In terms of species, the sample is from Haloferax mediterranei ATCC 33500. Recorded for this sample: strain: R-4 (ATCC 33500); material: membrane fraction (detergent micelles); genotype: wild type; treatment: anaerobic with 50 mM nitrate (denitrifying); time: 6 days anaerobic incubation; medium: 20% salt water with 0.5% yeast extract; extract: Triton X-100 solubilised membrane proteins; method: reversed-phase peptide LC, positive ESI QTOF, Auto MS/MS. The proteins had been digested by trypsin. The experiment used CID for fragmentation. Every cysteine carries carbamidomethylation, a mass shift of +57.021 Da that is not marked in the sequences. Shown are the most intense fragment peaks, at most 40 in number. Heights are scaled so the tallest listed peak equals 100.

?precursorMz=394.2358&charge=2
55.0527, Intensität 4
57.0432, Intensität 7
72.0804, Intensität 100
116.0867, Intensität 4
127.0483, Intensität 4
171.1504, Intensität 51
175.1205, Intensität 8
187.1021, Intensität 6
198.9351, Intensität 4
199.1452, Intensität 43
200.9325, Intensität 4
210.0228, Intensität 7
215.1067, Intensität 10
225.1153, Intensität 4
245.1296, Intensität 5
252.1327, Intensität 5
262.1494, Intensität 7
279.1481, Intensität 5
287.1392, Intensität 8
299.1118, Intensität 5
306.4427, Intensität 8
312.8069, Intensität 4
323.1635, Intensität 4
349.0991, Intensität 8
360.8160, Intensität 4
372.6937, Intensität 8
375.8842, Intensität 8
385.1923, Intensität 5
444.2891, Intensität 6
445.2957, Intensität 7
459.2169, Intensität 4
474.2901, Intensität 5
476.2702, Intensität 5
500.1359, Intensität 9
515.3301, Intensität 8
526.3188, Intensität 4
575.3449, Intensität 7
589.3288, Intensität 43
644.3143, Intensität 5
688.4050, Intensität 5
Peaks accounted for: 72.08 (imm. V) | 171.15 (a2) | 175.12 (y1) | 199.15 (b2) | 262.15 (y2) | 526.32 (b5) | 589.33 (y5) | 688.41 (y6)
Candidate: VVDLVSR
Assignment confidence: fairly high
Competing matches: none
Calculated monoisotopic mass: 786.4600 Da; Mass error: -3.7 ppm; Neutral mass: 786.457 Da; Order taken from the database: D3-V5